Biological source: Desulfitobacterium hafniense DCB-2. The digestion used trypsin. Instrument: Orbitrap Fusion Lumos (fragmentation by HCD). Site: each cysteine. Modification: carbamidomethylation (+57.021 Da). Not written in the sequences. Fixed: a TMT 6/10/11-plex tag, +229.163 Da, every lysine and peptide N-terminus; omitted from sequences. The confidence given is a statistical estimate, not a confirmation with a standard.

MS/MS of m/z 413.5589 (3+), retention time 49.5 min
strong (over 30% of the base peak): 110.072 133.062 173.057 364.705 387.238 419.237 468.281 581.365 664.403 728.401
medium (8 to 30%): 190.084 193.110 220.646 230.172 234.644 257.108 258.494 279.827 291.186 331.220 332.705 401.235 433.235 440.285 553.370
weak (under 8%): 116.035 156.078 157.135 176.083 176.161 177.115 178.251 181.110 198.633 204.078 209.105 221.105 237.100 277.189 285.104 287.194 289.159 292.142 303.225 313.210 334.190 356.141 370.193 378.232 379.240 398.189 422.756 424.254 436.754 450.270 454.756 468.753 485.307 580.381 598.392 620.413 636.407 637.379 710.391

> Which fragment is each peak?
{"y1 +N": 133.062, "y2 +G": 190.084, "b1 +T": 331.220, "b2 +H": 468.281, "b2++": 234.644, "b3 +L": 581.365, "b3++": 291.186, "b4 +M(ox)": 728.401, "b4++": 364.705, "b5++ +H": 433.235, "b6++ +A": 468.753, "y1-NH3": 116.035, "y2-NH3": 173.057, "b2-H2O": 450.270, "b4-CH4SO": 664.403, "b4-H2O": 710.391, "a1": 303.225, "a2": 440.285, "a3": 553.370, "internal HA-CO": 181.110, "internal HA": 209.105, "internal M(ox)H-CO": 257.108, "internal M(ox)H": 285.104, "internal M(ox)HA": 356.141, "internal HLM(ox)": 398.189, "immonium H": 110.072, "intact tag": 230.172}

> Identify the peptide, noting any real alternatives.
1) THLM(ox)HAIGN (very strong)

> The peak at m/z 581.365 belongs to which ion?
At m/z 581.365: b3, corresponding to the first 3 residues (THL), charge 1+.

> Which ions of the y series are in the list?
y1 and y2.

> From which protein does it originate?
Chromosomal replication initiator protein DnaA (dnaA, B8FXW6), residues 159 to 167.

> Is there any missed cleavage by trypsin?
Missed sites: 0.